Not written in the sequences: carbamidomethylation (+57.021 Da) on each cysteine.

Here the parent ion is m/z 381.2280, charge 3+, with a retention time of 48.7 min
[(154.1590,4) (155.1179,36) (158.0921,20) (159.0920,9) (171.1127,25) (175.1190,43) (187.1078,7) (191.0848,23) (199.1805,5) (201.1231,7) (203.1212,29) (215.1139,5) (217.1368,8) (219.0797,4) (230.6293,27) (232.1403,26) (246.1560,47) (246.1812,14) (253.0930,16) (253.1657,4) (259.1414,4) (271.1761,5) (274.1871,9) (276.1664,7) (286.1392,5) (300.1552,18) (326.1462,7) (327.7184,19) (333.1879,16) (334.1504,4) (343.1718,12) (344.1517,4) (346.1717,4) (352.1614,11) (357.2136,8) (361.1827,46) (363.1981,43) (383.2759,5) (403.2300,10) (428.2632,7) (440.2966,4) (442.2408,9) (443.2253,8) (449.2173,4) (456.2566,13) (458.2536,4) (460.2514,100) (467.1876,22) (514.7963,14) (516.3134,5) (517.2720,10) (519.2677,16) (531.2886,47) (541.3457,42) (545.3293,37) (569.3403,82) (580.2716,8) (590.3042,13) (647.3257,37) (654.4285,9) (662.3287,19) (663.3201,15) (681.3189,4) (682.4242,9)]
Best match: ILRGEIPSTR (confidence 0.99)
Modifications: none | Theoretical neutral mass: 1140.6615 Da | Matched intensity: 43% | Bonds covered: 9 of 9 | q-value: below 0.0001 | Species: Ruegeria pomeroyi | Stretches of unproven order: none
Labelled peaks:
ion	m/z
y4	460.2514
b5	569.3403
y1	175.1190
y3	363.1981
a5	541.3457
y4^2	230.6293
y1-17	158.0921
int GEI	300.1552
y9^2	514.7963
int LRGE	456.2566
int RGE	343.1718
a6	654.4285
b6	682.4242
y4-18	442.2408
y4-17	443.2253
y2	276.1664
a2	199.1805
b3	383.2759
int PST	286.1392
y8^2	458.2536
y2-17	259.1414
b4	440.2966
y3-17	346.1717
Another precursor seems to contribute: DVHDLTVEGR, 3+, precursor 380.86. Ions: y2 232.1403, b3 352.1614, y3 361.1827, b4 467.1876, b5 580.2716, b6 681.3189

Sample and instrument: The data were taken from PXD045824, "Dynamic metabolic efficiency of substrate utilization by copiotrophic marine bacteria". Species listed for the study: Alteromonas macleodii and Ruegeria pomeroyi DSS-3. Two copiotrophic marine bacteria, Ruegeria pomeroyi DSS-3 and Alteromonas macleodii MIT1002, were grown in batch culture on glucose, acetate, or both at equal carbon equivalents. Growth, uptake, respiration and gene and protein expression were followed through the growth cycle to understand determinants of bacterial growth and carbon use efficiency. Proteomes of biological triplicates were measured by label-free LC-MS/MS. Sample conditions: strain: DSS-3; material: cells; medium: glucose + acetate. Digestion: trypsin. The spectra were recorded on Orbitrap Fusion.